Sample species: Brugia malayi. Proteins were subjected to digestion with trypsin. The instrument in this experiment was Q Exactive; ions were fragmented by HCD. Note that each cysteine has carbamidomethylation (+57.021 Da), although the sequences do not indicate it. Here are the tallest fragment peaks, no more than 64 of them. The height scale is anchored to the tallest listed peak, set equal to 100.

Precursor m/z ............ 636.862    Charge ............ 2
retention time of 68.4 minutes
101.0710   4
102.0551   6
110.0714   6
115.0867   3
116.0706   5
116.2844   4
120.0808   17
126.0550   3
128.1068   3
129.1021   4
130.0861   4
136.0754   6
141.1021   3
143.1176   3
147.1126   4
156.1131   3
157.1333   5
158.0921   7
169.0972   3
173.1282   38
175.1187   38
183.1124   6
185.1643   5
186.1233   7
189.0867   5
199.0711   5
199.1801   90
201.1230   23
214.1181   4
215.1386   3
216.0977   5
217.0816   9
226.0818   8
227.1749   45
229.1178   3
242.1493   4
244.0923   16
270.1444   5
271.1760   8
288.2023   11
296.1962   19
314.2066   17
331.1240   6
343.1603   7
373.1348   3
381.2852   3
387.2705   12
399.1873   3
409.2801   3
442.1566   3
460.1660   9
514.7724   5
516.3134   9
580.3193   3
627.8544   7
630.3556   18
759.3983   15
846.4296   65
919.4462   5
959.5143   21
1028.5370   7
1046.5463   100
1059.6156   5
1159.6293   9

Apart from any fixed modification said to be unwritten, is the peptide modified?
No modification to report.

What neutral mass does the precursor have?
Result 1271.709 Da; calc: (m/z − 1.00728) × 2.

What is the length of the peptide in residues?
Peptide length = 11 residues.

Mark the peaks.
y1 +R at 175.12 | y2 +I at 288.20 | y3 +V at 387.27 | y4 +E at 516.31 | y5 +N at 630.36 | y6 +E at 759.40 | y7 +S at 846.43 | y8 +L at 959.51 | y9 +S at 1046.55 | y10 +L at 1159.63 | y10²⁺ at 580.32 | b2 +IL at 227.17 | b3 +S at 314.21 | y1-NH3 at 158.09 | y2-NH3 at 271.18 | y9-H2O at 1028.54 | y9-H2O²⁺ at 514.77 | b3-H2O at 296.20 | b4-H2O at 409.28 | a2 at 199.18 | precursor-H2O²⁺ at 627.85 | internal-LS-CO at 173.13 | internal-LS-H2O at 183.11 | internal-SE-CO at 189.09 | internal-SE-H2O at 199.07 | internal-LS at 201.12 | internal-EN-CO at 216.10 | internal-SE at 217.08 | internal-EN-H2O at 226.08 | internal-EV at 229.12 | internal-EN at 244.09 | internal-SEN at 331.12 | internal-NEV at 343.16 | internal-ENE at 373.13 | internal-SENE at 460.17 | E immonium at 102.06

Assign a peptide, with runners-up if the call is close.
  ILSLSENEVIR (confidence 0.99)

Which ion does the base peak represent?
m/z 1046.5463 represents y9, namely the last 9 residues (SLSENEVIR), charge 1+.

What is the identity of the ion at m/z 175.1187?
You are looking at y1 at m/z 175.1187, which corresponds to the last residue (R), charge 1+.

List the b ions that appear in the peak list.
b2 and b3.